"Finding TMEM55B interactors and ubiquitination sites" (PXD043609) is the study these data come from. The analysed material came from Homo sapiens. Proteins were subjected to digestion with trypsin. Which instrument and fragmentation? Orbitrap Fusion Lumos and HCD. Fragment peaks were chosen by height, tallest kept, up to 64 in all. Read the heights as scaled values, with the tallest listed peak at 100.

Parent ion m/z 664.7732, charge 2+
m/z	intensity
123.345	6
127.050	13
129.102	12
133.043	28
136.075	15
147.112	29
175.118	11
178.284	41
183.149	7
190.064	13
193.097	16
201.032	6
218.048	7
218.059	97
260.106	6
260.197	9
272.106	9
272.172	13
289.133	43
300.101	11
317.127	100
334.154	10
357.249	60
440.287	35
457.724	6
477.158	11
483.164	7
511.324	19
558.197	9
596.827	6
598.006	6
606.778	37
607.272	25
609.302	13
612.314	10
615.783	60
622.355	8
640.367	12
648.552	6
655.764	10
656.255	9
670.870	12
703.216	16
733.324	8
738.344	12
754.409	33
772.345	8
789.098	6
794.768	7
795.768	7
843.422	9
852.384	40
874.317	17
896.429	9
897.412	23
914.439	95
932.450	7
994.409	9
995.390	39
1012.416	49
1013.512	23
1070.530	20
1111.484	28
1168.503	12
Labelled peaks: y1 +K (147.112), y2 +I (260.197), y3 +P (357.249), y5 +AT[+79.9663] (609.302), y6 +E (738.344), y7 +N (852.384), y8 +C[+57.0215] (1012.416), y9 +V (1111.484), y10 +G (1168.503), b2 +C[+57.0215]G (218.059), b3 +V (317.127), b4 +C[+57.0215] (477.158), y1-H2O (129.102), y4-H3PO4 (440.287), y5-H3PO4 (511.324), y6-H3PO4 (640.367), y7-H3PO4 (754.409), y8-H3PO4 (914.439), y8-H2O (994.409), y8-NH3 (995.390), y8-H3PO4(2+) (457.724), y9-H3PO4 (1013.512), y10-H3PO4 (1070.530), b6-NH3 (703.216), b8-H3PO4 (874.317), a1 (133.043), a2 (190.064), a3 (289.133), precursor-H3PO4(2+) (615.783), precursor-H2O(2+) (655.764), precursor-NH3(2+) (656.255), int. VC[+57.0215] (260.106)
Likeliest peptide: C[+57.0215]GVC[+57.0215]NEAT[+79.9663]PIK (98%)
Chemical formula: C50H86N15O21PS2; Error: +1.3 ppm; Share of listed intensity explained: 72%; Bond coverage: 9 of 10; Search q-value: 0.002; Source protein: Type 1 phosphatidylinositol 4,5-bisphosphate 4-phosphatase (PIP4P1, Q86T03); Residues: 104-114; Species: Homo sapiens; Observed mass: 1327.532 Da; Residues whose order the peaks leave open: A7-T8